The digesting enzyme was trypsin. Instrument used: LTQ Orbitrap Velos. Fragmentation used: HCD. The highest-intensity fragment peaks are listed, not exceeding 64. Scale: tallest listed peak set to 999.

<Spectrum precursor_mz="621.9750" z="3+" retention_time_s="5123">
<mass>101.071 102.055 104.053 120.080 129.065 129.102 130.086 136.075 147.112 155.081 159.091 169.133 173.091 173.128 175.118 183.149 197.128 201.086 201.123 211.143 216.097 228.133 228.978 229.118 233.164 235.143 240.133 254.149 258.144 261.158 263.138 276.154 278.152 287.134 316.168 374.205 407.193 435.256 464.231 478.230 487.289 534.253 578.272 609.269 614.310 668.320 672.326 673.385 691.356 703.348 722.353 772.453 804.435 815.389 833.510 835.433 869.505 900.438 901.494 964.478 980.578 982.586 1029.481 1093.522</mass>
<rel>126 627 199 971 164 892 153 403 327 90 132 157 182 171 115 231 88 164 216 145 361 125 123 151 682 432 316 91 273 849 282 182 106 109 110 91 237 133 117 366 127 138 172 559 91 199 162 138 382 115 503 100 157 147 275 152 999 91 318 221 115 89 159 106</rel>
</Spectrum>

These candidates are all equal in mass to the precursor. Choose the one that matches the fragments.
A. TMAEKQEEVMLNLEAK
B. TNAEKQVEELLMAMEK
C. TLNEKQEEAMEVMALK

Choice B, TNAEKQVEELLMAMEK. Totals of matched b and y ions: 1 for A, 14 for B and 1 for C.

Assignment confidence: 0.99
Marked peaks: y1 147.112; y2 276.154; y3 407.193; y4 478.230; y5 609.269; y6 722.353; y7 835.433; y8 964.478; y9 1093.522; b2 216.097; b3 287.134; b6 672.326; b8 900.438; b9 1029.481; y1-H2O 129.102; y1-NH3 130.086; y2-H2O 258.144; int. LMA 316.168; Imm-Q 101.071; Imm-E 102.055; Imm-M 104.053